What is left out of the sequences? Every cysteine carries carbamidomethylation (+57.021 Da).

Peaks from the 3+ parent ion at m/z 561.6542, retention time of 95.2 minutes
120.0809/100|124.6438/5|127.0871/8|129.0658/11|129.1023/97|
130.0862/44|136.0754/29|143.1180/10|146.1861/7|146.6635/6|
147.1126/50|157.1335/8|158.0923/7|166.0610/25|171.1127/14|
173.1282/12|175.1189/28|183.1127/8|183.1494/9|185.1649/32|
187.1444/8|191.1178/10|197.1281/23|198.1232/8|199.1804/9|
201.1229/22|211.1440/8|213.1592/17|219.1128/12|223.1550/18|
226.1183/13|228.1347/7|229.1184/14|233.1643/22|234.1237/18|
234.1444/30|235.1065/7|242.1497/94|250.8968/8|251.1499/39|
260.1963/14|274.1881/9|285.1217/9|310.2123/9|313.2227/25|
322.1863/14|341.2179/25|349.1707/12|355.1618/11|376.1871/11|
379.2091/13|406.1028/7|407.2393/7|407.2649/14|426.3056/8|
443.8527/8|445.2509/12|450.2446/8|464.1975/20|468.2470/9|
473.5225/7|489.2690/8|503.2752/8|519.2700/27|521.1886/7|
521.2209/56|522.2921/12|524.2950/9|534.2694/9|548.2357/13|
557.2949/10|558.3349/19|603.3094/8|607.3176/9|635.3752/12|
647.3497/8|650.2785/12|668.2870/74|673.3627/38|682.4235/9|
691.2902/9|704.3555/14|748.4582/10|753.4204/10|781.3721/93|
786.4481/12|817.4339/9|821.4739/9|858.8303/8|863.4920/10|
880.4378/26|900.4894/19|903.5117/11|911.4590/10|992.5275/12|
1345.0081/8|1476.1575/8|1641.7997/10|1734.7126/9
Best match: IHQALKEDILDFIK (very strong, 99%)
Cleavages seen: 11 of 13 | Stretches of unproven order: I1-H2, L5-K6
Marked peaks:
* 120.08 = immonium F
* 129.10 = y1-H2O
* 130.09 = y1-NH3
* 147.11 = y1
* 223.16 = a2
* 251.15 = b2
* 260.20 = y2
* 313.22 = internal-ALK
* 376.19 = internal-LDF
* 379.21 = b3
* 407.26 = y3
* 450.24 = b4
* 468.25 = b8 2+
* 489.27 = internal-ILDF
* 522.29 = y4
* 635.38 = y5
* 748.46 = y6
* 863.49 = y7
* 992.53 = y8

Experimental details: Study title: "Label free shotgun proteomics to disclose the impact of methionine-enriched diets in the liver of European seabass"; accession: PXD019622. Material from Dicentrarchus labrax was analysed. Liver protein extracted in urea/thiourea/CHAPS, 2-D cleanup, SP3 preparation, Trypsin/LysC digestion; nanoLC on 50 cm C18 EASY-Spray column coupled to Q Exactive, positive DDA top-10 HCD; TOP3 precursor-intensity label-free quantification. The sample: material: liver; time: 85 days of feeding. Proteolysis was carried out with trypsin. Acquisition instrument: Q Exactive.